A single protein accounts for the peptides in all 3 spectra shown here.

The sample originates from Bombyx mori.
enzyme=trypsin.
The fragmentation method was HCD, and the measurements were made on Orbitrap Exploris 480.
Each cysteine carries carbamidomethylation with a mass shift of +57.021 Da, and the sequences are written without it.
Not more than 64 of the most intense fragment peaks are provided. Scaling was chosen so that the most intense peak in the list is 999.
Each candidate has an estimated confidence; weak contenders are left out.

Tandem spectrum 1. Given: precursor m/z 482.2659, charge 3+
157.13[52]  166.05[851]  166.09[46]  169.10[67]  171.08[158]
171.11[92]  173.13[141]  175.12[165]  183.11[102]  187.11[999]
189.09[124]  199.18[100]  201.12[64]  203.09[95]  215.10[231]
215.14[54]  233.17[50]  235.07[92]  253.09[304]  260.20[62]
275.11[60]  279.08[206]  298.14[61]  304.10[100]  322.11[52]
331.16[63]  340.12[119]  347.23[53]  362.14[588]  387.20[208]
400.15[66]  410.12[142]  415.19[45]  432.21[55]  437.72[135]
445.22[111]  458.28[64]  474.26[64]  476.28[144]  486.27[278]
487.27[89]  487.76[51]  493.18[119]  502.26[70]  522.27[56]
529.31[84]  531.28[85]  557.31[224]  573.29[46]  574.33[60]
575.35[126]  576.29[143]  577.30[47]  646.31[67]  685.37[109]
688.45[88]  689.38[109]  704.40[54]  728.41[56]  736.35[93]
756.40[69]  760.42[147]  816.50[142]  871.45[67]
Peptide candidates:
1. RTEVAQAINDSLK - near certain
Labelled peaks:
260.20	y2
347.23	y3
387.20	b3
458.28	a4
486.27	b4
529.31	a5
557.31	b5
685.37	b6
689.38	y6
728.41	a7
756.40	b7
760.42	y7
871.45	y8-NH3

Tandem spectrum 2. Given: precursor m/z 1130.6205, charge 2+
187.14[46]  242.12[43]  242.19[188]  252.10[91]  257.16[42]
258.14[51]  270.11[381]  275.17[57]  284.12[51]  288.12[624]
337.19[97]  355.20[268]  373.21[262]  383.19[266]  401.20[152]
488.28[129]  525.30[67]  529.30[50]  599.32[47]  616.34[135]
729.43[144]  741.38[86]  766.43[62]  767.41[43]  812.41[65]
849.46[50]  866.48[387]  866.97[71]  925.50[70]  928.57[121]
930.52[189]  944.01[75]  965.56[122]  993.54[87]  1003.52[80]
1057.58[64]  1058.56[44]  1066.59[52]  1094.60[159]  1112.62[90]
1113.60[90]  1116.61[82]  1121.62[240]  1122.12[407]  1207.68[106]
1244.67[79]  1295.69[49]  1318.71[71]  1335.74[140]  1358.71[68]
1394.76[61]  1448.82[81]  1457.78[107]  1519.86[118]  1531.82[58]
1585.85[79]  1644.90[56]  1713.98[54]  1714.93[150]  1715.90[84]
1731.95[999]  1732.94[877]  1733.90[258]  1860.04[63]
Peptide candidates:
1. EGTIKPDAIQIEVHLQNVQK - near certain
Labelled peaks:
242.19	int(IK)
257.16	y2-H2O
258.14	y2-NH3
270.11	b3-H2O
275.17	y2
284.12	int(PDA)
288.12	b3
373.21	a4
383.19	b4-H2O
401.20	b4
488.28	y4
529.30	b5
599.32	y5-NH3
616.34	y5
729.43	y6
741.38	b7
812.41	b8
849.46	y7-NH3
866.48	y7
925.50	b9
930.52	y16++
944.01	b17++
965.56	y8
993.54	b18++
1094.60	y9
1121.62	precursor-H2O++
1122.12	precursor-NH3++
1207.68	y10
1295.69	b12
1318.71	y11-NH3
1335.74	y11
1394.76	b13
1448.82	y12
1519.86	y13
1531.82	b14
1644.90	b15
1714.93	y15-NH3
1731.95	y15
1860.04	y16

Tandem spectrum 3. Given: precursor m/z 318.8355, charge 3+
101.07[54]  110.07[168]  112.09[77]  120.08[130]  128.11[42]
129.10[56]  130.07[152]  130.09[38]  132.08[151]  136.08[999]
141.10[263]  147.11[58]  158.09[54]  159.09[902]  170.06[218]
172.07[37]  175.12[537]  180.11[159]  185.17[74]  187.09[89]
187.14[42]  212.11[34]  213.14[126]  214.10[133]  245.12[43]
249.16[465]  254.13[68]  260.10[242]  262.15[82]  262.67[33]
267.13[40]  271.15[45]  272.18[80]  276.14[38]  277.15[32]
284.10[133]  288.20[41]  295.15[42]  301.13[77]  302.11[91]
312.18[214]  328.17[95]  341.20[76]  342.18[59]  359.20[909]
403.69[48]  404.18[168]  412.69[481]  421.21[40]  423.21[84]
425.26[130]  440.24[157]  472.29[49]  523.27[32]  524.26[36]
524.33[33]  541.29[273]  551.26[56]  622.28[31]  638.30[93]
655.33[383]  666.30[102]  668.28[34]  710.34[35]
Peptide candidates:
1. LWNTQHR - near certain
Labelled peaks:
101.07	immonium Q
110.07	immonium H
112.09	immonium R-NH3
158.09	y1-NH3
159.09	immonium W
175.12	y1
212.11	y3-NH3++
271.15	y4++
272.18	a2
295.15	y2-NH3
312.18	y2
328.17	y5++
412.69	y6-NH3++
421.21	y6++
423.21	y3-NH3
440.24	y3
524.26	y4-NH3
541.29	y4
638.30	y5-NH3
655.33	y5

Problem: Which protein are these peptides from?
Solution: 3DE-3beta-reductase (101735876, A0A1B2G267).

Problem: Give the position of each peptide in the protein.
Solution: LWNTQHR (109-115), RTEVAQAINDSLK (116-128), EGTIKPDAIQIEVHLQNVQK (192-211).

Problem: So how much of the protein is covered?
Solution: The protein has 343 residues and they cover 40 of them (12%).